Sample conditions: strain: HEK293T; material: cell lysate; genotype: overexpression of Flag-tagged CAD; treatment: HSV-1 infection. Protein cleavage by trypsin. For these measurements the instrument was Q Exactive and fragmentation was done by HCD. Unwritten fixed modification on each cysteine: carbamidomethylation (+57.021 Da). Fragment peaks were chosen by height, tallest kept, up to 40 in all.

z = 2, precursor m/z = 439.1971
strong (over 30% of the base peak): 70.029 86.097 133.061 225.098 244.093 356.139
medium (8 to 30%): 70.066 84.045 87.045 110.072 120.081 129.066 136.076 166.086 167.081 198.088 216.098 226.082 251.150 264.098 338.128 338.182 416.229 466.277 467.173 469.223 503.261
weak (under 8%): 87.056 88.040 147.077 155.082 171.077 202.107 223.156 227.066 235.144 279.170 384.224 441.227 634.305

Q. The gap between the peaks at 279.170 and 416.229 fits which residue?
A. Difference 137.059, in line with histidine (H) (residue mass 137.059).

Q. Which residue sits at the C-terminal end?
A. F, phenylalanine.

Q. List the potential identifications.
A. DQMSHLF (prob. 99%)

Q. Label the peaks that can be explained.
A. y1 (166.086); y2 (279.170); y3 (416.229); y4 (503.261); y5 (634.305); b2 (244.093); b2-H2O (226.082); b2-NH3 (227.066); a1 (88.040); a2 (216.098); int. MSH-H2O (338.128); int. SHL (338.182); int. MSH (356.139); int. MSHL (469.223); Imm-Q-NH3 (84.045); Imm-L/I (86.097); Imm-H (110.072); Imm-F (120.081)

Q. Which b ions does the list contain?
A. b2.

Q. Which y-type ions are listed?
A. y1, y2, y3, y4 and y5.